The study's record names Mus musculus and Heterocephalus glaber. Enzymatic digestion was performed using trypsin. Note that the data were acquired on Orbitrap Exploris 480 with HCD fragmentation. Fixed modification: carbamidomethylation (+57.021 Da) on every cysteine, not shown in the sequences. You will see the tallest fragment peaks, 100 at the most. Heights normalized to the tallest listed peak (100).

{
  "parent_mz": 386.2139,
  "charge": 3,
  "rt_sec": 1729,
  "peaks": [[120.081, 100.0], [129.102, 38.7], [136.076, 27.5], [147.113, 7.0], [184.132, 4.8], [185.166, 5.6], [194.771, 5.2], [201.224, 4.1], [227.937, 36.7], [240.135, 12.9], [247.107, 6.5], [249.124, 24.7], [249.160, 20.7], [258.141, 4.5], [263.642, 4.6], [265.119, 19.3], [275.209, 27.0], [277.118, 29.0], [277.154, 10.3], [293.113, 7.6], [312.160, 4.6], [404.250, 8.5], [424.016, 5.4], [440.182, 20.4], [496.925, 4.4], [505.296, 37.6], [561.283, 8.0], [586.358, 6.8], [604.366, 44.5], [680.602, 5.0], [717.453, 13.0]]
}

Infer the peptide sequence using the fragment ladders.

Precursor m/z 386.2139 at 3+ works out to 1155.620 Da neutral mass.

y ions in order from the C-terminus, measured from water plus a proton (19.018):
y1 147.113: +128.095 = K
y2 275.209: +128.096 = K
y3 404.250: +129.041 = E
y4 505.296: +101.046 = T
y5 604.366: +99.070 = V
y6 717.453: +113.087 = L/I
Beyond the last y ion, up to the whole peptide (MH+): 439.17 = unidentified residues

Reading the b ions from the N-terminus, with a proton (1.007) as the start:
b2 277.118: +276.111 = a gap that may be E + F (this step gives no order)
b3 440.182: +163.064 = Y

Putting the steps together: {276.111}YLVTEKK. This is not a full sequence. L = Leu or Ile.

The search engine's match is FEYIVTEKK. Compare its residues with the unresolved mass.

276.111 = FE (calculated 276.111)
Total: 1155.618 Da calculated, 1155.620 Da from the precursor.

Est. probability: 99%
Peak annotations:
| m/z | ion |
|---|---|
| 120.081 | imm(F) |
| 604.366 | y5 |
| 129.102 | y1-H2O |
| 505.296 | y4 |
| 277.118 | b2 |
| 136.076 | imm(Y) |
| 275.209 | y2 |
| 249.124 | a2 |
| 249.160 | internal YI-CO |
| 440.182 | b3 |
| 265.119 | internal EY-CO |
| 717.453 | y6 |
| 277.154 | internal YI |
| 404.250 | y3 |
| 293.113 | internal EY |
| 147.113 | y1 |
| 586.358 | y5-H2O |